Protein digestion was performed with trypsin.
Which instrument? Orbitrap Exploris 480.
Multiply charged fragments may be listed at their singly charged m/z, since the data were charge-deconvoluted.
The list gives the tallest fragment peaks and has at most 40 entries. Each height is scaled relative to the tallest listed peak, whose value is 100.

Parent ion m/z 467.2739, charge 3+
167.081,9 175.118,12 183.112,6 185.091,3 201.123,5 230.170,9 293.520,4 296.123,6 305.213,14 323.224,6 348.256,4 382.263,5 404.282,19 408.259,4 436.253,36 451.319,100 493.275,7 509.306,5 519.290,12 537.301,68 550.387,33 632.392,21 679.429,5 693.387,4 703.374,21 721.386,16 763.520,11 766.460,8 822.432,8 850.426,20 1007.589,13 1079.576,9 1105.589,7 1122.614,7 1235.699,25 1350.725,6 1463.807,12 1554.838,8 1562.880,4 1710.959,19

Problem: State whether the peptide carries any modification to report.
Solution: Yep: a TMTpro tag on the N-terminus and a TMTpro tag on K7.

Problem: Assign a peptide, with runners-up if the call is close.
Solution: [TMTpro]-MTPSEVK[TMTpro]
Conf.: 99%
Alternatives: none close

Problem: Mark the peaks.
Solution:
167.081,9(internal PS-H2O) 175.118,12(?) 183.112,6(?) 185.091,3(internal PS) 201.123,5(?) 230.170,9(?) 293.520,4(?) 296.123,6(?) 305.213,14(cleaved tag) 323.224,6(?) 348.256,4(?) 382.263,5(?) 404.282,19(?) 408.259,4(a1) 436.253,36(b1) 451.319,100(y1) 493.275,7(?) 509.306,5(a2) 519.290,12(b2-H2O) 537.301,68(b2) 550.387,33(y2) 632.392,21(?) 679.429,5(y3) 693.387,4(a4) 703.374,21(b4-H2O) 721.386,16(b4) 763.520,11(?) 766.460,8(y4) 822.432,8(a5) 850.426,20(b5) 1007.589,13(?) 1079.576,9(?) 1105.589,7(?) 1122.614,7(?) 1235.699,25(?) 1350.725,6(?) 1463.807,12(?) 1554.838,8(?) 1562.880,4(?) 1710.959,19(?)